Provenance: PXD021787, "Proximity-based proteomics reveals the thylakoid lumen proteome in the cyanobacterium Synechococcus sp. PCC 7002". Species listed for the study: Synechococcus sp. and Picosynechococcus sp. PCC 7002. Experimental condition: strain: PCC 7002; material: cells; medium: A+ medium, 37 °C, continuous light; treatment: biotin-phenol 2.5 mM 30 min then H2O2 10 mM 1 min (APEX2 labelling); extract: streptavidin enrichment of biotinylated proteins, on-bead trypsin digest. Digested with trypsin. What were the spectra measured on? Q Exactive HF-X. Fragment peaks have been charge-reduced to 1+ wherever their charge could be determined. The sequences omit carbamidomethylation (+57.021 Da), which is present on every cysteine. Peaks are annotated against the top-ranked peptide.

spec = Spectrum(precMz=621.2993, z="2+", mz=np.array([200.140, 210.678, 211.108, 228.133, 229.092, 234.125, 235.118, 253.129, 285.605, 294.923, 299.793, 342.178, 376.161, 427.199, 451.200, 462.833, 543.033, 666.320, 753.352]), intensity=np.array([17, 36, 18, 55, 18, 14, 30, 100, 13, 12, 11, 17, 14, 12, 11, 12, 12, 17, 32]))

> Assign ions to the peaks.
y2 253.129
y6 666.320
y7 753.352
b2 228.133
b3 342.178
y2-18 235.118
b2-17 211.108
a2 200.140
internal NN 229.092
internal NNF 376.161

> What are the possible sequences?
INNFSGEVQPH - 0.99

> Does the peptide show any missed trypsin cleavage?
Zero.

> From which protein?
Phycocyanobilin lyase CpcT (cpcT, B1XI94, Picosynechococcus sp.), residues 189 to 199.

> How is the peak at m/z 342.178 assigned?
The identity of the m/z 342.178 peak is b3: the first 3 residues (INN), charge 1+.